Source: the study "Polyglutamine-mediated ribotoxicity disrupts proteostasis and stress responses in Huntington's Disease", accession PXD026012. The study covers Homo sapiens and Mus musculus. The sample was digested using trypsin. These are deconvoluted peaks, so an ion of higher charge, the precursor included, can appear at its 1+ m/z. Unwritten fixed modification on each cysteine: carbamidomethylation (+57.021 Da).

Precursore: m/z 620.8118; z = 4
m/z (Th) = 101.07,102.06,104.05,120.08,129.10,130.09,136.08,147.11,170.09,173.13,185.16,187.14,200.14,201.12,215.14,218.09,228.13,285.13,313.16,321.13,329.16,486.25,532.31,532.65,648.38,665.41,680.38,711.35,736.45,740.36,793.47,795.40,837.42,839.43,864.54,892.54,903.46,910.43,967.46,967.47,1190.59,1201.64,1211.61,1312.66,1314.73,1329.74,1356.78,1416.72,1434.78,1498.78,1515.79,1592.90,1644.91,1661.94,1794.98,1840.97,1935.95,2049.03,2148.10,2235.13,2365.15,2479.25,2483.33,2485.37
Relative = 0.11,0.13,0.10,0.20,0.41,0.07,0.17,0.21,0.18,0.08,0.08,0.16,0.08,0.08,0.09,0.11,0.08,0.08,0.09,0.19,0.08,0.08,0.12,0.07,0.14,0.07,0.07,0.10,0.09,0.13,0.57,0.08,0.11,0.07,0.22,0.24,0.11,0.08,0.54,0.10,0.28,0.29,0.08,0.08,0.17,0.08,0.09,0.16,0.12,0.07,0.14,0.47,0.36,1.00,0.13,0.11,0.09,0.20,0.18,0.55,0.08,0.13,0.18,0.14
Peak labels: y1 +K (147.11), y17 (1935.95), y18 +I (2049.03), y19 +V (2148.10), y20 +S (2235.13), b9 (967.47), y1-18 (129.10), y1-17 (130.09), a2 (218.09), immonium M (104.05)
Interpretation: NMSVIAHVDHGK(+68.03)STLTDSLVCK
Probability: 0.30
Other candidates: other 0.70
Observed mass: 2479.218 Da